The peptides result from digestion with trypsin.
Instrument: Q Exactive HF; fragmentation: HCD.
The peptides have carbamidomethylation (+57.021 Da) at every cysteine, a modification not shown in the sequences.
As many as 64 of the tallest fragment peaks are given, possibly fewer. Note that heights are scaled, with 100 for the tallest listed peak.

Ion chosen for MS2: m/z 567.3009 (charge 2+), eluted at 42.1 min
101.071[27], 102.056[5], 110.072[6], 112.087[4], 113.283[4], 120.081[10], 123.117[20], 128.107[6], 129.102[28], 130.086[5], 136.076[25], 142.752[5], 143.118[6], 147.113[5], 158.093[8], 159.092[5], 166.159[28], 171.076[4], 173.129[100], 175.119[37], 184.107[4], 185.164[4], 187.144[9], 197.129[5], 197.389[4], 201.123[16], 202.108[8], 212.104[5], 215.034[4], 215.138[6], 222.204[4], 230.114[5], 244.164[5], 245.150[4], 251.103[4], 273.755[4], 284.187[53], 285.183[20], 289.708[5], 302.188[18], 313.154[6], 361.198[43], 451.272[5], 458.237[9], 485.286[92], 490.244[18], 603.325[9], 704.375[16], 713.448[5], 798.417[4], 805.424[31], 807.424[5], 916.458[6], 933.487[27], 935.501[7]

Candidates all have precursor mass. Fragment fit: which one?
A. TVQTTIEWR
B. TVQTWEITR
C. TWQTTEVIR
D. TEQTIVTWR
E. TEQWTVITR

Option A.

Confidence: secure, 99%
Identified fragments: {"Q immonium": 101.071, "E immonium": 102.056, "R-NH3 immonium": 112.087, "y1-NH3": 158.093, "W immonium": 159.092, "a2": 173.129, "y1": 175.119, "int. TI-CO": 187.144, "int. TI-H2O": 197.129, "b2": 201.123, "int. QT-H2O": 212.104, "int. TI": 215.138, "int. QT": 230.114, "y2": 361.198, "y7-H2O++": 458.237, "y3": 490.244, "y4": 603.325, "y5": 704.375, "y6": 805.424, "y7-NH3": 916.458, "y7": 933.487}